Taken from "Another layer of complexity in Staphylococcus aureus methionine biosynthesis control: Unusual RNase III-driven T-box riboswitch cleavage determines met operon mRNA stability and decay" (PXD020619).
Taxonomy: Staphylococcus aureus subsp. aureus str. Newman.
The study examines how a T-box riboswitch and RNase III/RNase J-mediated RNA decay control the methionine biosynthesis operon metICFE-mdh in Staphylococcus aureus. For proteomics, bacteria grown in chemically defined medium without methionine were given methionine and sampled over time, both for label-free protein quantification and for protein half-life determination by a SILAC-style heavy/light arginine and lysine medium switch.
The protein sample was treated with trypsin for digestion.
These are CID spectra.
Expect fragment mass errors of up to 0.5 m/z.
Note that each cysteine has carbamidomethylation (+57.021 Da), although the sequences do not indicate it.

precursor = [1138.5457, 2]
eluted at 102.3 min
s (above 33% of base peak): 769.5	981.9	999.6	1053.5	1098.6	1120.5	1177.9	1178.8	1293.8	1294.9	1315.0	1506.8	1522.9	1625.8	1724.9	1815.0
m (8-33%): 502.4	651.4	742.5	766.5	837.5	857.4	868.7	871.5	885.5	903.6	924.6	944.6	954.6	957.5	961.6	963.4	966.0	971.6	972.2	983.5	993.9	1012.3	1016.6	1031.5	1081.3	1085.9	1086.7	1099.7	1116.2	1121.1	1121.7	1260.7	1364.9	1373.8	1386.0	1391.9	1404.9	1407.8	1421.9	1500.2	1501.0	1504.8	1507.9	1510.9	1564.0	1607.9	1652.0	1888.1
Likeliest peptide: VAYQYETQYNLHDVYEKL (secure, 99%)
Molecular formula: C105H150N24O33
Share of listed intensity explained: 43%
Bond coverage: 13 of 17
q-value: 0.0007
From protein: Glutamyl-tRNA(Gln) amidotransferase subunit A (gatA, A6QIC8)
Protein positions: 468-485
Precursor neutral mass: 2275.077 Da
Annotation: 651.4 y5 | 766.5 y6 | 837.5 b7-H2O | 885.5 y7-H2O | 903.6 y7 | 944.6 b15++ | 972.2 y15++ | 983.5 b8 | 1016.6 y8 | 1053.5 y16++ | 1260.7 b10 | 1293.8 y10 | 1294.9 y10 isotope | 1373.8 b11 | 1404.9 y11-NH3 | 1421.9 y11 | 1504.8 y12-H2O | 1510.9 b12 | 1522.9 y12 | 1607.9 b13-H2O | 1625.8 b13 | 1652.0 y13 | 1724.9 b14 | 1815.0 y14 | 1888.1 b15